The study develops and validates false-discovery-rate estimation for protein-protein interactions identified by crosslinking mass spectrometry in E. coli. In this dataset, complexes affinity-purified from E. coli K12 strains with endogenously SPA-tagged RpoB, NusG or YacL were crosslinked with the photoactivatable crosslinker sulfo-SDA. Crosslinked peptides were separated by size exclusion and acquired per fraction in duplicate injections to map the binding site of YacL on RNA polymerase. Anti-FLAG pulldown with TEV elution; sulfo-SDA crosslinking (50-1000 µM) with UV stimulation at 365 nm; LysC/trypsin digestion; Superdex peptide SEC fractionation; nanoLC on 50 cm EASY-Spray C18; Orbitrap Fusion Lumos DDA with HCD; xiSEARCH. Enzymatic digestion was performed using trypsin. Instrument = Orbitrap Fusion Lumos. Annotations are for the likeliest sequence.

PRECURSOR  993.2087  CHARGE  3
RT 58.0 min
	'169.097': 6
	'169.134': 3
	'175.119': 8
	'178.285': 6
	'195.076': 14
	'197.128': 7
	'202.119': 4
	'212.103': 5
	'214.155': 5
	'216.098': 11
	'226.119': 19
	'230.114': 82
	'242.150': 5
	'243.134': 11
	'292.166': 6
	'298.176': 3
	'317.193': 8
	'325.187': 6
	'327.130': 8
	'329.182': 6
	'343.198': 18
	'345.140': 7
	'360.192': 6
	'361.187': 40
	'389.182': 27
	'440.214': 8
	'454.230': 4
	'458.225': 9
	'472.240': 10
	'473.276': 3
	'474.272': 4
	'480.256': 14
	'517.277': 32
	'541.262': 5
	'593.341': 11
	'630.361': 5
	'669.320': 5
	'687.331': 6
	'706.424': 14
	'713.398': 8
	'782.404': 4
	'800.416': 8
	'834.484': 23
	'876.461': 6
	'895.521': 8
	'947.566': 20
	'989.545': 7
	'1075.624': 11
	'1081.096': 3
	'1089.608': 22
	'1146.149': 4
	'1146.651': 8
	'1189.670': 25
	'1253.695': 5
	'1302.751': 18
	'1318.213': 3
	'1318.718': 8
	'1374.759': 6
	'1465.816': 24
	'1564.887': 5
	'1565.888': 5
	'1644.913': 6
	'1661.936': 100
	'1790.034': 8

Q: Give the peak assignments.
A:
* 175.119 = y1 +R
* 317.193 = y3 +AA
* 480.256 = y4 +Y
* 593.341 = y5 +L
* 706.424 = y6 +L
* 834.484 = y7 +Q
* 947.566 = y8 +L
* 1075.624 = y9 +Q
* 1189.670 = y10 +N
* 1302.751 = y11 +L
* 1465.816 = y12 +Y
* 1564.887 = y13 +V
* 1661.936 = y14 +P
* 1790.034 = y15 +K
* 895.521 = y15^2
* 1089.608 = y19^2
* 1146.149 = y20^2 +L
* 1253.695 = y22^2 +SQ
* 1318.213 = y23^2 +E
* 1374.759 = y24^2 +I
* 230.114 = b2 +TQ
* 343.198 = b3 +I
* 472.240 = b4 +E
* 687.331 = b6 +SQ
* 800.416 = b7 +L
* 1644.913 = y14-NH3
* 1081.096 = y19-NH3^2
* 212.103 = b2-H2O
* 325.187 = b3-H2O
* 454.230 = b4-H2O
* 541.262 = b5-H2O
* 669.320 = b6-H2O
* 782.404 = b7-H2O
* 202.119 = a2
* 169.097 = int. PA
* 169.134 = int. PV-CO
* 197.128 = int. PV
* 214.155 = int. QI-CO
* 216.098 = int. SQ
* 226.119 = int. PAG
* 242.150 = int. QI
* 243.134 = int. IE
* 292.166 = int. YK
* 327.130 = int. ESQ-H2O
* 329.182 = int. SQL
* 345.140 = int. ESQ
* 360.192 = int. PVY
* 389.182 = int. PAGY
* 458.225 = int. QIES
* 473.276 = int. PVYL
* 517.277 = int. PAGYK
* 1146.651 = y20^2 13C
* 1318.718 = y23^2 13C
* 1565.888 = y13 13C

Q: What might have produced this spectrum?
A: TQIESQLPAGYKPVYLNQLQLLYAAR
Confidence: secure, 99%

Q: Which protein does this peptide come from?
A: Probable L,D-transpeptidase YcbB (ycbB, P22525), residues 76 to 101.